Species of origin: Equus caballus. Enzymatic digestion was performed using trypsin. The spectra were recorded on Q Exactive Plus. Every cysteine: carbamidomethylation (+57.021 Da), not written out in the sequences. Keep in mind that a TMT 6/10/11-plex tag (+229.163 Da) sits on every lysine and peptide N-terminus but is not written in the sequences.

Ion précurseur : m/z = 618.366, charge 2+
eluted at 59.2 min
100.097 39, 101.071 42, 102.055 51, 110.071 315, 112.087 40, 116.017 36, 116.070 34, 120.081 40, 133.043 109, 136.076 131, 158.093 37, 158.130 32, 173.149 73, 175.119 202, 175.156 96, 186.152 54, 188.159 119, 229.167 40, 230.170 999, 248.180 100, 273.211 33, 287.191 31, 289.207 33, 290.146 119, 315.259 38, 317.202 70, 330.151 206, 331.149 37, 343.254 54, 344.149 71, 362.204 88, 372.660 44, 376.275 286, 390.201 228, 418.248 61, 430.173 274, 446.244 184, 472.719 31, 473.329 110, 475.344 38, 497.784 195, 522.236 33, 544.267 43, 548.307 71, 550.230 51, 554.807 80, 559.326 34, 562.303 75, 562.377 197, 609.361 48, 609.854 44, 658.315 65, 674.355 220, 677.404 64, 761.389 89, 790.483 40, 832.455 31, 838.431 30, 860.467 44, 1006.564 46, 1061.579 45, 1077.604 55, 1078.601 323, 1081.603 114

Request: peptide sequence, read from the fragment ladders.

Precursor at m/z 618.366 and 2+, hence neutral mass 1234.717 Da.

Here is the y series, read from the C-terminus and starting from water plus a proton (19.018):
y1 376.275: +357.257 = K(+229.16)
y2 475.344: +99.069 = V
y3 562.377: +87.033 = S
y4 677.404: +115.027 = D
y5 790.483: +113.079 = L/I
From the final y ion to the full peptide (MH+): 445.24 = perhaps D + T, or E + S, after taking off the terminal +229.16 (order unknown)

The b series is read from the N-terminus and starts from a proton (1.007):
b1 317.202: +316.195 = S with the terminal +229.16
b2 446.244: +129.042 = E
b3 559.326: +113.082 = L/I
b4 674.355: +115.029 = D
b5 761.389: +87.034 = S
b6 860.467: +99.078 = V
Final b -> MH+ less water: 357.25 = K(+229.16)

The matched peptide reads SEIDSVK and has a calculated mass of 1234.717 Da. Caveat: nothing in these steps tells L from I.

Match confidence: secure, 99%
Ion assignments: y1 376.275, y2 475.344, y3 562.377, y4 677.404, y5 790.483, b1 317.202, b2 446.244, b3 559.326, b4 674.355, b5 761.389, b6 860.467, a1 289.207, a2 418.248, a6 832.455, p-18^2+ 609.361, p-17^2+ 609.854, imm(E) 102.055, intact tag 230.170